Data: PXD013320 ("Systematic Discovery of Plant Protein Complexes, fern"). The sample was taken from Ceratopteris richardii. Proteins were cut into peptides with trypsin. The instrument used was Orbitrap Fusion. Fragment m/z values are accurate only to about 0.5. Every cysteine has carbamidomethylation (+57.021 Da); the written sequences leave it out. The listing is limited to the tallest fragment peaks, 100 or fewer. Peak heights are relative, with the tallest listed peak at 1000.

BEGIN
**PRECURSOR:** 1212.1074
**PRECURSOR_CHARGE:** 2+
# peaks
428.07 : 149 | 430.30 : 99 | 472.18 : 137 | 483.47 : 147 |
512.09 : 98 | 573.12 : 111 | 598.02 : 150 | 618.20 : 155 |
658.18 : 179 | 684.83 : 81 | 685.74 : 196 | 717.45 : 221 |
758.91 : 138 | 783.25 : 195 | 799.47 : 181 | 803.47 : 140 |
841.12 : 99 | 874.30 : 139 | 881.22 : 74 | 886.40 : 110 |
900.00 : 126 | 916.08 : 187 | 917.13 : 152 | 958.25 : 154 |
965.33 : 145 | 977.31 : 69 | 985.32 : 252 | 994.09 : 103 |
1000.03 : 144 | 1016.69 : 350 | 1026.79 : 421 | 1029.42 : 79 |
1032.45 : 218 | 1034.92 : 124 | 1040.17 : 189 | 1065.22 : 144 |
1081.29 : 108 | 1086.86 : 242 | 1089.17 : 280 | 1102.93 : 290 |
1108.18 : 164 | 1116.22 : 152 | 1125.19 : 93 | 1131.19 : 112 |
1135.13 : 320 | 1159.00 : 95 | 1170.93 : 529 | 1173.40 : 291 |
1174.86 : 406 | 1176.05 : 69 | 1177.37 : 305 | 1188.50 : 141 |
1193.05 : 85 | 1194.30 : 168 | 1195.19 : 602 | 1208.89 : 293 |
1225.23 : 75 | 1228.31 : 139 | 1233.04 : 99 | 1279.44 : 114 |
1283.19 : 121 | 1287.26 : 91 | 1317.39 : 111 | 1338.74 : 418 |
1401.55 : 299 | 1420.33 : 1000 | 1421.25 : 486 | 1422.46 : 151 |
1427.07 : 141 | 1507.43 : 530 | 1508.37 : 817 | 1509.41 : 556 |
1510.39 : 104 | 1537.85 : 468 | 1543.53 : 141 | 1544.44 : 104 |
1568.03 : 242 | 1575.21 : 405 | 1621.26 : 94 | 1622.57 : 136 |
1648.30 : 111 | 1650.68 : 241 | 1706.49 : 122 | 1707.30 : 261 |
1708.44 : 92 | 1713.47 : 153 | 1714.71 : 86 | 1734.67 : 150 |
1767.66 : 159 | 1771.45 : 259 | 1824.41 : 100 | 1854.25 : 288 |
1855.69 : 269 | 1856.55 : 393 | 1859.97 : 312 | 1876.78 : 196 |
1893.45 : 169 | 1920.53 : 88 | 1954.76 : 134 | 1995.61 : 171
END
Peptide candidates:
1. DAGLLVSFISPEAENYSVTPASR (prob. 0.90)
PTMs: none; Precursor mass error: -0.6 ppm; Protein's organism: Ceratopteris richardii; Neutral mass: 2422.200 Da
Matched peaks:
994.09: y9
1194.30: y11
1420.33: y13
1507.43: y14
1767.66: y16
803.47: b8
916.08: b9
1543.53: b15
1706.49: b16
985.32: b10-H2O
1421.25: y13+i
1544.44: b15+i